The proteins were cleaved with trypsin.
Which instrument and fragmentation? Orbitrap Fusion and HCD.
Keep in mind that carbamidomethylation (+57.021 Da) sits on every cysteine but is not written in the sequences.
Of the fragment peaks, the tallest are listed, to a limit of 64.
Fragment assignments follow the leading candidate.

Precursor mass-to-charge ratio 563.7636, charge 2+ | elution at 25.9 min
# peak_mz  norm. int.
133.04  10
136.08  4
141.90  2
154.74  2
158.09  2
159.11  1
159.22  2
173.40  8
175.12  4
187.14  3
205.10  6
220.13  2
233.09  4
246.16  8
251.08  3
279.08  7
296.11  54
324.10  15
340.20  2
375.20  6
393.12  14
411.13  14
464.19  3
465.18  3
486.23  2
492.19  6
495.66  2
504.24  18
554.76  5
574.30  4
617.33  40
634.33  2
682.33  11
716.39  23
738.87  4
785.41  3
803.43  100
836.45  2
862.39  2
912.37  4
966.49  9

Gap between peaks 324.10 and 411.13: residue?
The spacing comes out at 87.03. That corresponds to serine (S), residue mass 87.03.

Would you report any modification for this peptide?
The answer is no.

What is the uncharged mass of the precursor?
Applying (m/z − 1.00728) × 2 yields 1125.513 Da.

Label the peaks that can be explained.
mz,ion
803.43,y7
296.11,a2
617.33,y5
716.39,y6
504.24,y4
324.10,b2
393.12,b3-H2O
411.13,b3
133.04,a1
966.49,y8
246.16,y2
375.20,y3
492.19,b4-H2O
554.76,prec-H2O++
175.12,y1
136.08,imm. Y
785.41,y7-H2O
486.23,y4-H2O
158.09,y1-NH3

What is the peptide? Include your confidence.
CYSVIEEAR - 0.99